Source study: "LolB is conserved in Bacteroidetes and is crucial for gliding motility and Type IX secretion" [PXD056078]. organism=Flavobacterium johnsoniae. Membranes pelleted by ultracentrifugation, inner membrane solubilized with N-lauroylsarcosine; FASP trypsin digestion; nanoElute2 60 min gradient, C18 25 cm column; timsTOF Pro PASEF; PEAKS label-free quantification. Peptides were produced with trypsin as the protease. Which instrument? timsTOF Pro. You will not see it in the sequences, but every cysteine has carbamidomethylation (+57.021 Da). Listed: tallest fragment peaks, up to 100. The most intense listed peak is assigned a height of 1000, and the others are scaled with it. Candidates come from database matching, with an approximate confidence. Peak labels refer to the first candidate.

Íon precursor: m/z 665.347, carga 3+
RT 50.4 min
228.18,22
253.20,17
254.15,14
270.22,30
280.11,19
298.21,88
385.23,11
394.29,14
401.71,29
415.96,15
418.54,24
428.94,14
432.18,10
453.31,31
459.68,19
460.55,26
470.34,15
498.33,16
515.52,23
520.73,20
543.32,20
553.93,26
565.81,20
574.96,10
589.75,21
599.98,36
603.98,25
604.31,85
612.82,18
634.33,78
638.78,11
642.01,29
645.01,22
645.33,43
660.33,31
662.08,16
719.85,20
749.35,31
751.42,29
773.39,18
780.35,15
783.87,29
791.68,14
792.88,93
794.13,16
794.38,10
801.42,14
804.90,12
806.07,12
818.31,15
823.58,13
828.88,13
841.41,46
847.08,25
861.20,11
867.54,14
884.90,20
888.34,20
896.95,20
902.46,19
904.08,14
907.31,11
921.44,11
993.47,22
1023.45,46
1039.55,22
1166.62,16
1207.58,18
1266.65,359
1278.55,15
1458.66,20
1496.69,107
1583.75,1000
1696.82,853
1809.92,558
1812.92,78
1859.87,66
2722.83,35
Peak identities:
* 1583.75 = y13
* 1696.82 = y14
* 1809.92 = y15
* 1266.65 = y10
* 1496.69 = y12
* 298.21 = b3
* 270.22 = a3
* 783.87 = y13-NH3²⁺
* 751.42 = y6
* 603.98 = y15³⁺
* 896.95 = y15-NH3²⁺
* 498.33 = b5
* 470.34 = a5
First choice: ALLISDDPFRDFNTLTR (prob. 90%)
Matched intensity: 66% | Bonds covered: 6 of 16 | Source protein: UDP-3-O-[3-hydroxymyristoyl] glucosamine N-acyltransferase (SAMN05444388_11084, A0A1M5SPS5) | Position in protein: 75-91 | Precursor neutral mass: 1993.019 Da | Residues whose order the peaks leave open: A1-L2, P8-D11, F12-R17